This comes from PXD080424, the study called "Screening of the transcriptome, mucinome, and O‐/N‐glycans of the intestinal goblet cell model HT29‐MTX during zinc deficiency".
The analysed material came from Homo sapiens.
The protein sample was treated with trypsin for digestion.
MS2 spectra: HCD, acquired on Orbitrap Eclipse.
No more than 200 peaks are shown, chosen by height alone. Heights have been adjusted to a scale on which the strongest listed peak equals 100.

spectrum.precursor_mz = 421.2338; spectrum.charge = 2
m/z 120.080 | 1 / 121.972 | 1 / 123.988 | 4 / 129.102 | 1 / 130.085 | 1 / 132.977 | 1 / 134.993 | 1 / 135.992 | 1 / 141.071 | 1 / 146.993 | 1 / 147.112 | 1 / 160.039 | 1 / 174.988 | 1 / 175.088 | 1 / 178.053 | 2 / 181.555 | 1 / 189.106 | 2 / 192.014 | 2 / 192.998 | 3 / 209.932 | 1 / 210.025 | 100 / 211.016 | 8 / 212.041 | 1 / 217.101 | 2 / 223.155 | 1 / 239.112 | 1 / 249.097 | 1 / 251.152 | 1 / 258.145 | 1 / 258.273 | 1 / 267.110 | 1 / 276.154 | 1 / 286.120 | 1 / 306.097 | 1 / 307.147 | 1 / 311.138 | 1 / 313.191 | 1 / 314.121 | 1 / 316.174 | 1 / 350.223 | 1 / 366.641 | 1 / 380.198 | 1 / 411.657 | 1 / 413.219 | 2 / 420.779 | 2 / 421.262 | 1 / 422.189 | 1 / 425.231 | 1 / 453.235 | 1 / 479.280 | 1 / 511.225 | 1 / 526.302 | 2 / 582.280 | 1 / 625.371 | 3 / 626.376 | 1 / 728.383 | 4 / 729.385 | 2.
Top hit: LCVLHEK (fairly confident, 90%)
Mods: none
Formula: C37H64N10O10S
Calculated mass: 840.4528 Da
Error: +0.3 ppm
Explained intensity: 13%
Cleavages seen: 6 of 6
Measured neutral mass: 840.453 Da
Stretches of unproven order: none
Fragment assignments: 147.112 (y1); 276.154 (y2); 413.219 (y3); 526.302 (y4); 625.371 (y5); 313.191 (y5(2+)); 728.383 (y6); 217.101 (b2); 316.174 (b3); 129.102 (y1-H2O); 130.085 (y1-NH3); 258.145 (y2-H2O); 189.106 (a2); 626.376 (y5 isotope); 729.385 (y6 isotope)